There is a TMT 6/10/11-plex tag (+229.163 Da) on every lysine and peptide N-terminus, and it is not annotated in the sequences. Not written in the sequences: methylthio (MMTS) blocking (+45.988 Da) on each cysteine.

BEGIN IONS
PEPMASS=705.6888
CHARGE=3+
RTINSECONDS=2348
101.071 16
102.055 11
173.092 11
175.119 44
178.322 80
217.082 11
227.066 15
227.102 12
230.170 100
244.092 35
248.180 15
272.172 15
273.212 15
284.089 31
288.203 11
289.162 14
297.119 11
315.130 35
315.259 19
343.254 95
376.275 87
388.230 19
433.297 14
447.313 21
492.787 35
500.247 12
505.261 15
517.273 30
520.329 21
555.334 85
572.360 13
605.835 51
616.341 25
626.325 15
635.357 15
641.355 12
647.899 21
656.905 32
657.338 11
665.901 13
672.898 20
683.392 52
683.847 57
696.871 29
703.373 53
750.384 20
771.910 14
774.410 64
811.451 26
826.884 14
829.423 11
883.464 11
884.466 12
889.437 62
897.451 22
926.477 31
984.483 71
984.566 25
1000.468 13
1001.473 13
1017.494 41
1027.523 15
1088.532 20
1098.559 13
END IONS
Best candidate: LPDQQDTAQDASVEVNR
Conf.: firm
Molecular formula: C84[13C]4H144N25[15N]O34; Calculated monoisotopic mass: 2114.0443 Da; Precursor mass error: +0.1 ppm; Intensity explained: 49%; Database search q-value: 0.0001; Source protein: Golgin subfamily A member 3 (Golga3, P55937); Position in protein: 37-53; Taxon: Mus musculus; Order taken from the database: P2-D3
Ions assigned: y1 = 175.12, y2 = 289.16, y3 = 388.23, y4 = 517.27, y5 = 616.34, y6 = 703.37, y7 = 774.41, y8 = 889.44, y9 = 1017.49, y10 = 1088.53, b1 = 343.25, b3 = 555.33, b4 = 683.39, b5 = 811.45, b6 = 926.48, b7 = 1027.52, b8 = 1098.56, y4-NH3 = 500.25, y9-NH3 = 1000.47, a1 = 315.26, AQD internal = 315.13, Imm-Q = 101.07, Imm-E = 102.06, whole tag = 230.17, y9-NH3 M+1 = 1001.47

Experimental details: Sample organism: Mus musculus. Tissue proteins extracted, trypsin digested, TMT 10-plex labeled and pooled; acetyl-lysine immunoaffinity enrichment, then TiO2 phosphopeptide enrichment of flow-through; 2D nanoLC-MS/MS on Dionex UltiMate 3000 with Orbitrap Fusion Lumos, MS2 quantification. Recorded for this sample: strain: C57BL/6J; material: quadriceps muscle; extract: TiO2 phosphopeptide enrichment (acetyl-lysine flow-through); sex: male; mixed groups: young, aged, aged + Corylin, pooled reference. Proteins were subjected to digestion with trypsin. These spectra were measured on Orbitrap Fusion Lumos.